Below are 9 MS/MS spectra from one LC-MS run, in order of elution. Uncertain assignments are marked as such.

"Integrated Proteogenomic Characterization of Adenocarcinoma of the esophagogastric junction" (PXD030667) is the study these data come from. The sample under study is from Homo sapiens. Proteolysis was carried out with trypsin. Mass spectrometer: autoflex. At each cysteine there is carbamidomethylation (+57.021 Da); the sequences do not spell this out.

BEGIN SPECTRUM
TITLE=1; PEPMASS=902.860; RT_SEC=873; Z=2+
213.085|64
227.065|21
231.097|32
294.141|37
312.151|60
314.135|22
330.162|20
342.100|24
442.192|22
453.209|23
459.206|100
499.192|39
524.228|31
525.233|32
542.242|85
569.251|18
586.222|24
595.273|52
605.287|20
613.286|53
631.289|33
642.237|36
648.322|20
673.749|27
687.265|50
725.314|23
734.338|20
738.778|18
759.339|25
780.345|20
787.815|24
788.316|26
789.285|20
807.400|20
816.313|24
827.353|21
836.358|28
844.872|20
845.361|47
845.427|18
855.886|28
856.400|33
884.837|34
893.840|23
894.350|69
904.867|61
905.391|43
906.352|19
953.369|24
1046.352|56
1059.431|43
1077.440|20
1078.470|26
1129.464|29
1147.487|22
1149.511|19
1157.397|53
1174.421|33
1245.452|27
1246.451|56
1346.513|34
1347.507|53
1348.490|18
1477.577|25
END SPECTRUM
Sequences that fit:
* ETVETAQDDETSS[+79.9663]QGK [80%]
* ETVETAQDDETS[+79.9663]SQGK [15%]
The peaks do not settle the modification site.
Ions assigned, assuming the first: b2-H2O at 213.085, b2 at 231.097, b3-H2O at 312.151, b3 at 330.162, b4 at 459.206, y4 at 499.192, b5-H2O at 542.242, y5 at 586.222, b6-H2O at 613.286, b6 at 631.289, y12++ at 673.749, y6 at 687.265, b7 at 759.339, y14++ at 787.815, y14++ iso1 at 788.316, y7 at 816.313, parent-H2O++ at 893.840, parent-NH3++ at 894.350, y9 at 1046.352, y11-H3PO4 at 1147.487, y10-NH3 at 1157.397, y10 at 1174.421, y11 at 1245.452, y12 at 1346.513, y12 iso1 at 1347.507

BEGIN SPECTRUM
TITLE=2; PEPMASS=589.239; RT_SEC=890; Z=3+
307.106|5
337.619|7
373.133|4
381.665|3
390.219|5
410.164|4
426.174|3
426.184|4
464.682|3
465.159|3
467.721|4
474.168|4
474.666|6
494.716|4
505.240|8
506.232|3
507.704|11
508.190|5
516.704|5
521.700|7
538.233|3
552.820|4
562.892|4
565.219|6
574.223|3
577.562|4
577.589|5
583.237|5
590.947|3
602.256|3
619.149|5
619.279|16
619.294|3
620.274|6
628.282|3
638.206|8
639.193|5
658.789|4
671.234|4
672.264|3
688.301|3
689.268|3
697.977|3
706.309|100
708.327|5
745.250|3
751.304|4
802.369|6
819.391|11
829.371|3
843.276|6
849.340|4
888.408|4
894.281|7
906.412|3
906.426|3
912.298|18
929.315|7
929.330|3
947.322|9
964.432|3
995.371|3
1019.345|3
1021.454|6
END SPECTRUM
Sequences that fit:
* QHS[+79.9663]PGSADSLSNDSQR [75%]
* QHSPGS[+79.9663]ADSLSNDSQR [15%]
The peaks do not settle the modification site.
Ions assigned, assuming the first: b6++ at 337.619, b7++ at 373.133, b8-H3PO4++ at 381.665, b9-H2O++ at 465.159, b9++ at 474.168, y4 at 505.240, b10-H2O++ at 521.700, y10-NH3++ at 538.233, b11-H2O++ at 565.219, b11++ at 574.223, parent-H2O+++ at 583.237, y5-NH3 at 602.256, y5 at 619.279, y13-NH3++ at 658.789, y6-H2O at 688.301, y6 at 706.309, y7-NH3 at 802.369, y7 at 819.391, b8-NH3 at 843.276, b9-H3PO4 at 849.340, y8-H2O at 888.408, y8 at 906.426, b9-H2O at 929.315, b9 at 947.322, y9 at 1021.454

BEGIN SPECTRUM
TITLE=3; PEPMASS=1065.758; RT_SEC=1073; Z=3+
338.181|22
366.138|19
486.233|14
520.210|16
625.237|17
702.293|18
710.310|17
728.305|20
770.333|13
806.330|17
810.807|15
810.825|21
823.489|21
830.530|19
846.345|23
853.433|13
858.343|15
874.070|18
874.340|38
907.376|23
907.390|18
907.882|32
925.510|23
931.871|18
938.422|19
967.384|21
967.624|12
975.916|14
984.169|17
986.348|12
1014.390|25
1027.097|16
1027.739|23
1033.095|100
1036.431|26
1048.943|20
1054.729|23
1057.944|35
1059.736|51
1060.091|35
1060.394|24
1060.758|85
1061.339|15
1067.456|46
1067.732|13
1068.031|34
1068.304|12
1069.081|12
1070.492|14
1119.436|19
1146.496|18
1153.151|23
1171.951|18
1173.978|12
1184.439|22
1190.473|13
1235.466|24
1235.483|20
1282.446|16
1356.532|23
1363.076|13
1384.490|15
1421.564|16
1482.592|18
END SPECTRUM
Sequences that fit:
* NKDQSEQETSDADQHVTSNASDSESS[+79.9663]YR [40%]
* NKDQSEQETSDADQHVTSNASDS[+79.9663]ESSYR [25%]
* NKDQSEQETSDADQHVTSNASDSES[+79.9663]SYR [25%]
* something else [10%]
The peaks do not settle the modification site.
Ions assigned, assuming the first: y2 at 338.181, b4 at 486.233, b6 at 702.293, y6-H3PO4 at 710.310, y15++ at 874.340, y16++ at 931.871, y17++ at 967.384, y18-H3PO4++ at 975.916, y27+++ at 1027.739, parent-H3PO4+++ at 1033.095, b19-H2O++ at 1048.943, b19++ at 1057.944, parent-H2O+++ at 1059.736, parent-NH3+++ at 1060.091, y11 at 1282.446, y13 at 1482.592

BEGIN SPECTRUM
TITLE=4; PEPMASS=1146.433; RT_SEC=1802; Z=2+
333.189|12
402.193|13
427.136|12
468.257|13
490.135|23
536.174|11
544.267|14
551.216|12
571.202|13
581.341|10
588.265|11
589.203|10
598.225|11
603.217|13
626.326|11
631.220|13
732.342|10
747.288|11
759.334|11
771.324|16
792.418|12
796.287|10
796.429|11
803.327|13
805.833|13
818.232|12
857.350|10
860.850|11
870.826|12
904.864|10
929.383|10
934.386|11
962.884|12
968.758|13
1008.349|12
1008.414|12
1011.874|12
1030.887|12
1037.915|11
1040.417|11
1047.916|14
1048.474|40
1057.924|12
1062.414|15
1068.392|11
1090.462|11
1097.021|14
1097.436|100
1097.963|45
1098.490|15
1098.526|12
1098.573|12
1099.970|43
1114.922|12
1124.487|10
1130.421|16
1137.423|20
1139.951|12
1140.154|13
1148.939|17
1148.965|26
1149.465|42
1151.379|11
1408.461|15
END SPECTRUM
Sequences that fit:
* VGDDSDLSEGFES[+79.9663]DSSHDSAR [75%]
* VGDDSDLS[+79.9663]EGFESDSSHDSAR [5%]
* VGDDSDLSEGFESDS[+79.9663]SHDSAR [5%]
* something else [15%]
The peaks do not settle the modification site.
Ions assigned, assuming the first: y3 at 333.189, b6-H2O at 571.202, b6 at 589.203, y7 at 759.334, b8-H2O at 771.324, y15-H3PO4++ at 803.327, y8-NH3 at 857.350, y16-H3PO4++ at 860.850, y20-H3PO4++ at 1047.916, y19++ at 1068.392, parent-H3PO4++ at 1097.436, parent-H2O++ at 1137.423

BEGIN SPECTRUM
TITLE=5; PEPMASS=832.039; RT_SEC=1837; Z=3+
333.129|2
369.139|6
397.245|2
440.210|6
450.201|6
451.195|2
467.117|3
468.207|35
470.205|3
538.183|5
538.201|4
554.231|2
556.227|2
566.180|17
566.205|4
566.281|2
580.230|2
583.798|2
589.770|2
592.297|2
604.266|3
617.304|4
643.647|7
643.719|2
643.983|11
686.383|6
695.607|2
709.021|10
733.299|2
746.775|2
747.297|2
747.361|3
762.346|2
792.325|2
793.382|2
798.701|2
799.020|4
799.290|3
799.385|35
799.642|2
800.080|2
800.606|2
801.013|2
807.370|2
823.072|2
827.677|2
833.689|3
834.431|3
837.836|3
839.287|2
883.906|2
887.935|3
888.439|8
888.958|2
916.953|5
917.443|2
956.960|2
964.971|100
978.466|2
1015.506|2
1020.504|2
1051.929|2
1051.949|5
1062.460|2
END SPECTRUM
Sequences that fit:
* S[+79.9663]SDPVPGPPADTQPSASHPGGQSLK [40%]
* SS[+79.9663]DPVPGPPADTQPSASHPGGQSLK [20%]
* something else [40%]
The peaks do not settle the modification site.
Ions assigned, assuming the first: b4-H3PO4 at 369.139, b4 at 467.117, b5-H3PO4 at 468.207, b5 at 566.180, y7 at 686.383, y22+++ at 709.021, y23+++ at 747.361, b8-H2O at 799.290, parent-H3PO4+++ at 799.385, y18++ at 887.935, y20++ at 964.971

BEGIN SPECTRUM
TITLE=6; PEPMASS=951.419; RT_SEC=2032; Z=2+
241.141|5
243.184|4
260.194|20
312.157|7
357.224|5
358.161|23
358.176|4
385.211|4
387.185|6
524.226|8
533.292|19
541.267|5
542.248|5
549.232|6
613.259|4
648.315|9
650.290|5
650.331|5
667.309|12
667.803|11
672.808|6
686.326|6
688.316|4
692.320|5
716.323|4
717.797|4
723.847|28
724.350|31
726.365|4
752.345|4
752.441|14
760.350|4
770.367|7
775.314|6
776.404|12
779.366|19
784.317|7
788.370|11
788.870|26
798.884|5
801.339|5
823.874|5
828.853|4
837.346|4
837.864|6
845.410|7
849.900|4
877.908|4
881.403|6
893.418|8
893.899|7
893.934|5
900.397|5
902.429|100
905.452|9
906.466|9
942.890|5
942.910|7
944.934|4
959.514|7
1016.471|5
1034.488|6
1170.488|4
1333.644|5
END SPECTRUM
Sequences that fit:
* DIEIS[+79.9663]TEEEKDTGDLK [75%]
* DIEIST[+79.9663]EEEKDTGDLK [25%]
The peaks do not settle the modification site.
Ions assigned, assuming the first: y2 at 260.194, b3 at 358.161, internal EEK at 387.185, y5 at 533.292, y6 at 648.315, y12-H3PO4++ at 667.309, y13-H3PO4++ at 723.847, y13-H3PO4++ iso1 at 724.350, b7-H3PO4 at 770.367, y7 at 776.404, y14-H3PO4++ at 788.370, y14-NH3++ at 828.853, y14++ at 837.346, y15++ at 893.899, parent-H3PO4++ at 902.429, y8 at 905.452, parent-NH3++ at 942.910, y9-H2O at 1016.471, y9 at 1034.488

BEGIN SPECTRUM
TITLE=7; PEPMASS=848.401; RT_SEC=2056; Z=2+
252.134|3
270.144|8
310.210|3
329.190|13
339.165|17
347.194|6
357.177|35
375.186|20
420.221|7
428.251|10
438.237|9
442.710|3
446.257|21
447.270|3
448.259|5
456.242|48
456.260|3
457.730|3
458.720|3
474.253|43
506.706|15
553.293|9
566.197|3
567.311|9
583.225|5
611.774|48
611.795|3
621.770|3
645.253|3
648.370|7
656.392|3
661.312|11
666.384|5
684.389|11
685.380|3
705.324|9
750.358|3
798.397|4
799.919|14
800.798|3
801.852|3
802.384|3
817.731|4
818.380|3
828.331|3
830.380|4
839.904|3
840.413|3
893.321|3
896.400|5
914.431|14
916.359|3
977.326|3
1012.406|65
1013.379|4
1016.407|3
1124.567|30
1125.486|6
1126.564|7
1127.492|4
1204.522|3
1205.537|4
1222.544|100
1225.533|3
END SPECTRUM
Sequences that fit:
* VTSSVPLPSGSTSS[+79.9663]PGR [75%]
* VTSSVPLPSGSTS[+79.9663]SPGR [15%]
The peaks do not settle the modification site.
Ions assigned, assuming the first: b3-H2O at 270.144, internal VPL at 310.210, y3 at 329.190, b4-H2O at 357.177, b4 at 375.186, a5 at 446.257, b5-H2O at 456.242, b5 at 474.253, y10++ at 506.706, b6-H2O at 553.293, y5-NH3 at 566.197, y5 at 583.225, y12++ at 611.774, a7 at 656.392, y13++ at 661.312, b7-H2O at 666.384, b7 at 684.389, y10-H3PO4 at 914.431, y10 at 1012.406, y12-H3PO4 at 1124.567, y11 at 1125.486, y12-H2O at 1204.522, y12 at 1222.544

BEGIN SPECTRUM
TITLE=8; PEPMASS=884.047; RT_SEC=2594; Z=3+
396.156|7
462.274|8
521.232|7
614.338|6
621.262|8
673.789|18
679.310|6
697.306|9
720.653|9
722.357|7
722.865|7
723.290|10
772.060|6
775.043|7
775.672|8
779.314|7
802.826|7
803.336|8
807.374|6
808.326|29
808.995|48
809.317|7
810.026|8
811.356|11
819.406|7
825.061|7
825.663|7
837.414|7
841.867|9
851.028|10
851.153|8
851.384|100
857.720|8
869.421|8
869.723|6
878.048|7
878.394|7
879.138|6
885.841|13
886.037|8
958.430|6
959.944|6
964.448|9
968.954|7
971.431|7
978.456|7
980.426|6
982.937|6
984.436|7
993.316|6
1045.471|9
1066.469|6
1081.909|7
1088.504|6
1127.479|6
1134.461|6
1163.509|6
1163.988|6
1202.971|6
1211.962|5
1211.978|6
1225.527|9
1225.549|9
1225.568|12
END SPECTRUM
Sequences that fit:
* KVPS[+79.9663]EASFS[+79.9663]DVHLEEGESNSLTK [25%]
* KVPS[+79.9663]EAS[+79.9663]FSDVHLEEGESNSLTK [25%]
* KVPSEAS[+79.9663]FS[+79.9663]DVHLEEGESNSLTK [10%]
* LDGASDNRERAY[+79.9663]EHSAYGHHER [5%]
* something else [35%]
Ions assigned, assuming the first: b5 at 621.262, b12-H3PO4++ at 673.789, b13++ at 779.314, y21+++ at 808.326, parent-H3PO4+++ at 851.384, parent-H2O+++ at 878.048, y9 at 964.448, y21-H2O++ at 1202.971, y21++ at 1211.978

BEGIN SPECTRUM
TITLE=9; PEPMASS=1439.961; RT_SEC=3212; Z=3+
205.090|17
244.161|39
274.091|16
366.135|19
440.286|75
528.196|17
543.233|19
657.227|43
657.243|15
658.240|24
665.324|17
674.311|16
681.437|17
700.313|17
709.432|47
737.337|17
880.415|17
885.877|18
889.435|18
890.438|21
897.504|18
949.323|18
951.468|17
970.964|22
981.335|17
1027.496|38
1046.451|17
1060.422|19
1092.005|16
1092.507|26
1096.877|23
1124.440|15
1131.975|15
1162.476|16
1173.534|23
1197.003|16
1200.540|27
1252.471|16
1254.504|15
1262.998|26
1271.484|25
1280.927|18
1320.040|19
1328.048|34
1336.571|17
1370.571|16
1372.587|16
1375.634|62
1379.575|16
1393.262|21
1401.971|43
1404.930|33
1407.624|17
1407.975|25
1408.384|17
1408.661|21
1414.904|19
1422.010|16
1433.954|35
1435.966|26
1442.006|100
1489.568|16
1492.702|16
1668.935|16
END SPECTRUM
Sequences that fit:
* RLPTIQSSATSNSSEEAESEGGYITANTDT[+79.9663]EEQS[+79.9663]FPVPK [5%]
* RLPTIQSSATSNSSEEAES[+79.9663]EGGYITANTDTEEQS[+79.9663]FPVPK [5%]
* RLPTIQSSATSNSSEEAESEGGYITANT[+79.9663]DTEEQS[+79.9663]FPVPK [5%]
* RLPTIQSSATSNSSEEAESEGGYIT[+79.9663]ANTDTEEQS[+79.9663]FPVPK [5%]
* something else [80%]
The peaks do not settle the modification site.
Ions assigned, assuming the first: y2 at 244.161, y4 at 440.286, a6 at 681.437, b6 at 709.432, y6-NH3 at 737.337, b17++ at 880.415, y22-NH3++ at 1271.484, parent-H2O+++ at 1433.954